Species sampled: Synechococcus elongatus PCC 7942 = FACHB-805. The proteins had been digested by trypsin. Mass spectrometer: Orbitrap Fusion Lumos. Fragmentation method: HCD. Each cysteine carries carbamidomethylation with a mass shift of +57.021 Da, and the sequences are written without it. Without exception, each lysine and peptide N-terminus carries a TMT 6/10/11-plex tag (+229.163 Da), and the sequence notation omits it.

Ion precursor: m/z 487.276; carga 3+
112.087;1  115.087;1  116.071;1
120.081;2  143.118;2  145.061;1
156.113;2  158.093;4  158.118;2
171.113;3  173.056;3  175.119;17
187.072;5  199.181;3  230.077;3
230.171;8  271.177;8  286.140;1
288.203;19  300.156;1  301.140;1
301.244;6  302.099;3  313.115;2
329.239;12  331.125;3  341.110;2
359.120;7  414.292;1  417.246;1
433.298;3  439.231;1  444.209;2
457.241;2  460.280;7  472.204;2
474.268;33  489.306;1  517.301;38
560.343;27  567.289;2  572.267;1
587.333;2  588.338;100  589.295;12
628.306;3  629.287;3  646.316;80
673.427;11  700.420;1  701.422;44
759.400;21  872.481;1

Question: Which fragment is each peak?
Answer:
  175.119 y1 +R
  288.203 y2 +I
  417.246 y3 +E
  474.268 y4 +G
  589.295 y5 +D
  646.316 y6 +G
  759.400 y7 +L
  872.481 y8 +L
  329.239 b1 +V
  460.280 b2 +M
  517.301 b3 +G
  588.338 b4 +A
  701.422 b5 +L
  158.093 y1-17
  271.177 y2-17
  457.241 y4-17
  572.267 y5-17
  628.306 y6-18
  629.287 y6-17
  301.244 a1
  489.306 a3
  560.343 a4
  673.427 a5
  143.118 internal-LG-28
  145.061 internal-GD-28
  171.113 internal-LG
  173.056 internal-GD
  187.072 internal-GE
  230.077 internal-GDG
  286.140 internal-LGD
  300.156 internal-GEI
  302.099 internal-DGE
  359.120 internal-GDGE
  112.087 immonium R-17
  230.171 whole tag

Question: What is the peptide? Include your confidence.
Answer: VMGALLGDGEIR
Certainty: 99%
Also possible: n/a

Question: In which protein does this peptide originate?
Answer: D-3-phosphoglycerate dehydrogenase (Synpcc7942_1501, Q31N38), residues 446 to 457.